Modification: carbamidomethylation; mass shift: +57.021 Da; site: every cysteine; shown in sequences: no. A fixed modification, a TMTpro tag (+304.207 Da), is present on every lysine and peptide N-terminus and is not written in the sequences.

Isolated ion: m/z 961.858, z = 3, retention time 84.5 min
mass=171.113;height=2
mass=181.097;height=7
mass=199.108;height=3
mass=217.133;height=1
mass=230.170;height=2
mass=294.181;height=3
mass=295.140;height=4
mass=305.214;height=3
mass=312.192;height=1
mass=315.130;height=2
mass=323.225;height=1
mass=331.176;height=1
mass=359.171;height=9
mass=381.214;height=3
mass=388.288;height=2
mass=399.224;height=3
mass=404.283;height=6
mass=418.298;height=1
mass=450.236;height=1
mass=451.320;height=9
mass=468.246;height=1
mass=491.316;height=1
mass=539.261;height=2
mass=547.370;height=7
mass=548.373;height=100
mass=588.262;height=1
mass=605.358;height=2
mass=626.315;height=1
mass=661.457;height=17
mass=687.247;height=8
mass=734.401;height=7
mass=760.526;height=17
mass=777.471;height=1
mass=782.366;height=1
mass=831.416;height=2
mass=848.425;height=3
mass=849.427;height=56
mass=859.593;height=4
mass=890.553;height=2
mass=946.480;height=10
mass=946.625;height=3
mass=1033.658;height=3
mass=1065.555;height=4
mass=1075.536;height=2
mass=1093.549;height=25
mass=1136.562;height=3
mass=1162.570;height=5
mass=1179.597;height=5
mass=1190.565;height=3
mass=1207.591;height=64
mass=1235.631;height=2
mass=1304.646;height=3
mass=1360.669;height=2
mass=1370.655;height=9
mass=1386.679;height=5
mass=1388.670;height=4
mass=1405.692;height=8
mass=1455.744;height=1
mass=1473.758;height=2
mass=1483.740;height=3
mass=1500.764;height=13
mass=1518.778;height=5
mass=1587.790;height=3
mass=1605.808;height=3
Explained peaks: 451.320 y1 +K, 548.373 y2 +P, 661.457 y3 +I, 760.526 y4 +V, 859.593 y5 +V, 946.625 y6 +S, 1033.658 y7 +S, 404.283 b1 +V, 491.316 b2 +S, 605.358 b3 +N, 734.401 b4 +E, 849.427 b5 +D, 946.480 b6 +P, 1093.549 b7 +F, 1207.591 b8 +N, 1304.646 b9 +P, 1405.692 b10 +T, 1518.778 b11 +I, 1605.808 b12 +S, 831.416 b5-H2O, 1075.536 b7-H2O, 1190.565 b8-NH3, 1388.670 b10-NH3, 1500.764 b11-H2O, 1587.790 b12-H2O, 1065.555 a7, 1179.597 a8, 171.113 int PT-CO, 181.097 int PT-H2O, 199.108 int PT, 294.181 int PTI-H2O, 312.192 int PTI, 359.171 int PFN, 399.224 int PTIS, 305.214 tag ion
Proposed peptides: {"VSNEDPFNPTISSSASSVVIPK": 0.99}
Molecular formula: C115[13C]14H209N27[15N]4O42
Monoisotopic mass: 2882.5522 Da
Protein match: Epidermal growth factor receptor pathway substrate 15 (Eps15, A0A8I5YC99)
Location: 770-791
Organism: Rattus norvegicus
Observed mass: 2882.552 Da
Residues the ladder does not order: S13-A15

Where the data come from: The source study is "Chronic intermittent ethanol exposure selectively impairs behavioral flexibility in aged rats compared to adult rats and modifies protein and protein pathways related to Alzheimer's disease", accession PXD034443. The biological material was derived from Rattus norvegicus. Conditions of this sample: material: hippocampus; time: aged (70 weeks old at start); tmt mix: ethanol gavage and water gavage rats; fraction: 3. The sample was digested using trypsin. Data acquired on Q Exactive HF.